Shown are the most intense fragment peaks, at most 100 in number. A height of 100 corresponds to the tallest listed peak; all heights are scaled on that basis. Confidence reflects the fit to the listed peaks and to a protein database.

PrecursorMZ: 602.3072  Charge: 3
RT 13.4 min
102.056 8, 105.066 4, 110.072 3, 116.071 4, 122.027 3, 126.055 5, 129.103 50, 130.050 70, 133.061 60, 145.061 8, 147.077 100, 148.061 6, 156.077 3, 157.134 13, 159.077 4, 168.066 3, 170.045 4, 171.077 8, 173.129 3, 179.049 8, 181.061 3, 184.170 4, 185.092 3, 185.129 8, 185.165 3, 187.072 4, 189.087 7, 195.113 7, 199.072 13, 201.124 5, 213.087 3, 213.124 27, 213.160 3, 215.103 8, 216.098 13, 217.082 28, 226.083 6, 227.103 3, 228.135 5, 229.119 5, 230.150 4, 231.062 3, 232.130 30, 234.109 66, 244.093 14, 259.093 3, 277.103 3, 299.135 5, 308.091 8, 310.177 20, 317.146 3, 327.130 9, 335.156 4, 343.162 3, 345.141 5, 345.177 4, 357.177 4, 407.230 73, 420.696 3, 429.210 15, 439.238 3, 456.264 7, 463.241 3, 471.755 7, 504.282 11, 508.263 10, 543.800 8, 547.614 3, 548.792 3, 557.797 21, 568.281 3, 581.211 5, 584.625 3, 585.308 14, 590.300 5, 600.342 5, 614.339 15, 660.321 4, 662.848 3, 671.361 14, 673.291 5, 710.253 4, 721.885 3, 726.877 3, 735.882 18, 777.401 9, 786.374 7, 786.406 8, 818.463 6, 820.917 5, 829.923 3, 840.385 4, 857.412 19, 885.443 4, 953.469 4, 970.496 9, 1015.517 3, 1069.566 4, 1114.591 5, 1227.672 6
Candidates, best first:
- KTVETRDGQVINETSQ	99%
Molecular formula: C73H125N23O30
Matched intensity: 49%
Backbone bonds with an ion: 8 of 15
Order not fixed by the main ion series: K1-T2, V3-Q9
Fragment matches: 102.06: E immonium, 130.05: y1-NH3, 147.08: y1, 171.08: TS-H2O internal, 173.13: TV-CO internal, 185.17: VI-CO internal, 189.09: TS internal, 201.12: TV internal, 213.12: b2-NH3, 213.16: VI internal, 216.10: y2-H2O, 217.08: y2-NH3, 226.08: NE-H2O internal, 228.14: QV internal, 229.12: VE internal, 230.15: b2, 234.11: y2, 244.09: NE internal, 317.15: y3-H2O, 327.13: NET-H2O internal, 335.16: y3, 345.14: NET internal, 357.18: INE internal, 508.26: b9^2+, 548.79: b10-H2O^2+, 557.80: b10^2+, 614.34: b11^2+, 662.85: b12-NH3^2+, 671.36: b12^2+, 726.88: b13-H2O^2+, 735.88: b13^2+, 777.40: b14-H2O^2+, 786.41: b14^2+, 820.92: b15-H2O^2+, 829.92: b15^2+, 1015.52: b9, 1114.59: b10, 1227.67: b11

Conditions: The sample material stems from Mus musculus. Sample details: material: liver; strain: C57BL/KS; genotype: Lepr db/+; health: lean control; time: age 15 weeks. These peptides were analyzed without prior protease digestion. These are HCD spectra.